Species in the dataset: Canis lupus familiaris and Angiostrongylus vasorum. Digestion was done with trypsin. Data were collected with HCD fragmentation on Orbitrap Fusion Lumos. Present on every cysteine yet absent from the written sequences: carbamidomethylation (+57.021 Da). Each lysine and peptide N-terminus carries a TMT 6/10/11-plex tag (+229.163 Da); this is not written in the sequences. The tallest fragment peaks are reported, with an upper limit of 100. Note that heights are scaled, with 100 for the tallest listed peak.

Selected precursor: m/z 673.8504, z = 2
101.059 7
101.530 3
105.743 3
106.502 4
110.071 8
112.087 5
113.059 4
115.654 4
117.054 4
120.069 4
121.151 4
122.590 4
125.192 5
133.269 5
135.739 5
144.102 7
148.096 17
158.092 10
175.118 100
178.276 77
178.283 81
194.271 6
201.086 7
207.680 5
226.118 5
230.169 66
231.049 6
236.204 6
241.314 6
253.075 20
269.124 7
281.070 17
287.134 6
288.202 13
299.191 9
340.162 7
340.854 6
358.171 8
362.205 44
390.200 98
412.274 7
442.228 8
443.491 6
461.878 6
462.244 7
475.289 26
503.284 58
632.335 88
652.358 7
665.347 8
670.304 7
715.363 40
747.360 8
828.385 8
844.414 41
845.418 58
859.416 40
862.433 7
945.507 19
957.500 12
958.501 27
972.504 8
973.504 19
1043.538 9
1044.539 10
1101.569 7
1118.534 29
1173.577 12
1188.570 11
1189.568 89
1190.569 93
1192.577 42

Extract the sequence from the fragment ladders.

The precursor has m/z 673.8504 and charge 2+, which gives a neutral mass of 1345.686 Da.

y series, read from the C-terminus, beginning at water plus a proton (19.018):
y1 175.118: +156.100 = R
y? 632.335: +457.217 = a gap of unknown composition
y? 747.360: +115.025 = D
y? 844.414: +97.054 = P
y? 957.500: +113.086 = L/I
Interval from the last y ion to the full peptide (MH+): 389.19 = C(+57.02) with the terminal +229.16

Here is the b series, read from the N-terminus and starting from a proton (1.007):
b1 390.200: +389.193 = C(+57.02) with the terminal +229.16
b2 503.284: +113.084 = L/I
b4 715.363: +212.079 = a gap that fits D + P (order open)
b6 859.416: +144.053 = a gap that fits G + S (order open)
b7 972.504: +113.088 = L/I
b8 1043.538: +71.034 = A
Step from the last b ion to MH+ less water: 285.14 = a gap that fits E + R, or V + W (order open)

Joining the ladders at b 1043.538 and y 175.118: 129.04 = E

These singly charged ions give only part of the sequence: CLPD<144.053>LAER. Read L as L or I.

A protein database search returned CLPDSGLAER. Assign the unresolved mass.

- SG: calculated 144.053, observed 144.053
The whole peptide comes to 1345.686 Da, against 1345.686 measured.

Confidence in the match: confident, 99%
Matched peaks: 112.087 [immonium R-NH3]; 158.092 [y1-NH3]; 175.118 [y1]; 230.169 [tag ion]; 287.134 [y2-NH3]; 358.171 [y3-NH3]; 362.205 [a1]; 390.200 [b1]; 475.289 [a2]; 503.284 [b2]; 632.335 [y6]; 715.363 [b4]; 747.360 [y7]; 844.414 [y8]; 859.416 [b6]; 957.500 [y9]; 972.504 [b7]; 1043.538 [b8]; 1044.539 [b8 isotope]